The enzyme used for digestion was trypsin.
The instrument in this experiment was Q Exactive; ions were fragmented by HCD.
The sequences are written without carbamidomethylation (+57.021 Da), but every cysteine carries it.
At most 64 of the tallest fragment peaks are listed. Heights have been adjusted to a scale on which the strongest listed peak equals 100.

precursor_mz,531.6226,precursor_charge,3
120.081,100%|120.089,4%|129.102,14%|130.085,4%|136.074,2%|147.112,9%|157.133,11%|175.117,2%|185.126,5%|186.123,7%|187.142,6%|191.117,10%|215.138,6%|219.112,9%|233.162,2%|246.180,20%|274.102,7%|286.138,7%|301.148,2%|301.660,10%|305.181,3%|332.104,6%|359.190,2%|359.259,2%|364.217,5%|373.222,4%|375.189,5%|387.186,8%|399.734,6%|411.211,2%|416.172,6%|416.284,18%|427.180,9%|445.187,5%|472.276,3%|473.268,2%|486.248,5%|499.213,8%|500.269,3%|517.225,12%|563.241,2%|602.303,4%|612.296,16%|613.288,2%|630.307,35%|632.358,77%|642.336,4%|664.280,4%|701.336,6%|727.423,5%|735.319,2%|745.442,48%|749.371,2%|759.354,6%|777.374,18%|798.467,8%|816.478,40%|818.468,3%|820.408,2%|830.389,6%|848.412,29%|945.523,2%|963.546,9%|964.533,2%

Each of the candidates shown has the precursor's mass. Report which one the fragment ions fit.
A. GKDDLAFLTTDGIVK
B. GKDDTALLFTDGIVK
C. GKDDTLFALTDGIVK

The answer is C, GKDDTLFALTDGIVK.

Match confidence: 99%
Annotation: {"147.112": "y1", "246.180": "y2", "416.284": "y4", "632.358": "y6", "745.442": "y7", "373.222": "y7²⁺", "816.478": "y8", "963.546": "y9", "186.123": "b2", "301.148": "b3", "416.172": "b4", "517.225": "b5", "630.307": "b6", "777.374": "b7", "848.412": "b8", "129.102": "y1-H2O", "130.085": "y1-NH3", "364.217": "y7-H2O²⁺", "798.467": "y8-H2O", "399.734": "y8-H2O²⁺", "473.268": "y9-H2O²⁺", "499.213": "b5-H2O", "612.296": "b6-H2O", "157.133": "internal AL-CO", "185.126": "internal AL", "187.142": "internal TL-CO", "191.117": "internal FA-CO", "215.138": "internal TL", "219.112": "internal FA", "274.102": "internal TDG", "286.138": "internal DGI", "387.186": "internal LTDG", "120.081": "immonium F"}